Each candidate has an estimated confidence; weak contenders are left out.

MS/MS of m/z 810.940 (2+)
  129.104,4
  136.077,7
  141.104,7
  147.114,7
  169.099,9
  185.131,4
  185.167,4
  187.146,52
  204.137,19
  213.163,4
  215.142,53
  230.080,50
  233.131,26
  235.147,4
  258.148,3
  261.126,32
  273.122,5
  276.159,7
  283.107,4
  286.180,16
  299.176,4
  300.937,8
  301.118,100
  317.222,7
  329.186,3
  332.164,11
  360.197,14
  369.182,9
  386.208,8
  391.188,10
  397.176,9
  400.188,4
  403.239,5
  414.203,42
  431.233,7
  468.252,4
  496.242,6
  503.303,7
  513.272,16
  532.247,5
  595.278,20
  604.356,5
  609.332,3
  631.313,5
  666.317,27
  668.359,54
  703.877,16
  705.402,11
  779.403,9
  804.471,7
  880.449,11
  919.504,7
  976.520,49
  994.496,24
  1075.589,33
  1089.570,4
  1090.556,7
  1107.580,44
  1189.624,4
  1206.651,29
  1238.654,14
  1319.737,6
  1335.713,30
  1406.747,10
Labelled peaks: y1-H2O = 129.104; immonium Y = 136.077; y1 = 147.114; a2 = 187.146; y2 = 204.137; b2 = 215.142; b3 = 286.180; y3 = 317.222; internal APY = 332.164; internal PYV = 360.197; internal APYV = 431.233; y4 = 503.303; internal PYVGD = 532.247; y5 = 604.356; internal PYVGDV = 631.313; y12^2+ = 668.359; y13^2+ = 703.877; y6 = 705.402; y7 = 804.471; y8 = 919.504; y9 = 976.520; y10 = 1075.589; y11 = 1238.654; y12 = 1335.713; y13 = 1406.747
Best hit: TIAPYVGDVTTWIGK
Conf.: very likely, 90%
Modified residues: none | Calculated mass: 1619.8559 Da | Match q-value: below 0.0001 | Protein: Membrane protein (C122C_0986, A0A9Q3SYQ0) | Residues: 209-223 | Protein's organism: Leuconostoc gasicomitatum | Precursor neutral mass: 1619.865 Da
Further peaks fit a co-eluting peptide: DNALVLNTIAGFDEK (2+), giving b2 = 230.080; y2 = 276.159; b3 = 301.118; y3 = 391.188; b4 = 414.203; b5 = 513.272; y5 = 595.278; y6 = 666.317; y7 = 779.403; y8 = 880.449; y9 = 994.496; y10 = 1107.580; y11 = 1206.651; y12 = 1319.737

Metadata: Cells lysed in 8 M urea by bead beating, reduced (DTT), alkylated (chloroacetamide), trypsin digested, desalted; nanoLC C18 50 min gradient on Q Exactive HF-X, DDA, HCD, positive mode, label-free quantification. Sample details: material: bacterial cells; medium: meat simulation medium; time: exponential growth phase. Digested with trypsin. Instrument = Q Exactive HF-X; fragmentation = HCD.